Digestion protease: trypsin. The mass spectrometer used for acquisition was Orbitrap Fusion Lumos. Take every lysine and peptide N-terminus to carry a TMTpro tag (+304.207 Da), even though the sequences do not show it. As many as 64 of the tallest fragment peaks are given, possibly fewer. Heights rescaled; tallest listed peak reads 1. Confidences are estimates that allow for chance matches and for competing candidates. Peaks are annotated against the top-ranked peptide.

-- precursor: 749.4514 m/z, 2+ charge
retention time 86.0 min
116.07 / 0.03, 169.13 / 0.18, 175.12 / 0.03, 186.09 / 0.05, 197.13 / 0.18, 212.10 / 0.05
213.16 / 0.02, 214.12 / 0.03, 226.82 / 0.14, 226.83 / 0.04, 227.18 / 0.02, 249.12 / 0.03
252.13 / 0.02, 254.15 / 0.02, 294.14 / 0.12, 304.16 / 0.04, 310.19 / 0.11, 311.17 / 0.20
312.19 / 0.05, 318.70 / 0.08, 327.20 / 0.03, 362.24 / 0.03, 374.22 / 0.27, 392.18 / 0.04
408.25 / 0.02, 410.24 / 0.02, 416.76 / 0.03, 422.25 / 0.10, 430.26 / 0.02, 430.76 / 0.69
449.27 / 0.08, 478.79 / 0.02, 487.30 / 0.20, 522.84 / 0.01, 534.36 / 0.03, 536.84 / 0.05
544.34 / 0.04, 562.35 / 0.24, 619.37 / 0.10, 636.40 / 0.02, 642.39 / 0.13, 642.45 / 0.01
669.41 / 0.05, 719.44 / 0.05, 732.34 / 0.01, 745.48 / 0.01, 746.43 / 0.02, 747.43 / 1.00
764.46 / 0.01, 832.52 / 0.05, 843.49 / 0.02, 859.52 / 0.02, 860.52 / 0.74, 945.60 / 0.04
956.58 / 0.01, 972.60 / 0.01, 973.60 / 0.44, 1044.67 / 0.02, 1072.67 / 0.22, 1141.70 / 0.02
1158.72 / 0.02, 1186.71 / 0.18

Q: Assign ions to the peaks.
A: y1 = 116.07; y3 = 312.19; b1 = 362.24; b2 = 449.27; b3 = 562.35; b4 = 619.37; b5 = 747.43; b6 = 860.52; b7 = 973.60; b8 = 1072.67; b9 = 1186.71; y2-H2O = 197.13; b3-H2O = 544.34; b6-NH3 = 843.49; b7-NH3 = 956.58; a3 = 534.36; a5 = 719.44; a6 = 832.52; a7 = 945.60; a8 = 1044.67; a9 = 1158.72; int(GQ) = 186.09; int(NP) = 212.10; int(LV) = 213.16; int(VN) = 214.12; int(LL) = 227.18; int(VNP) = 311.17; int(LVN) = 327.20; int(VNPV) = 410.24

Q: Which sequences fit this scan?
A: {"GSIGQLLVNPVP": "confident, 99%"}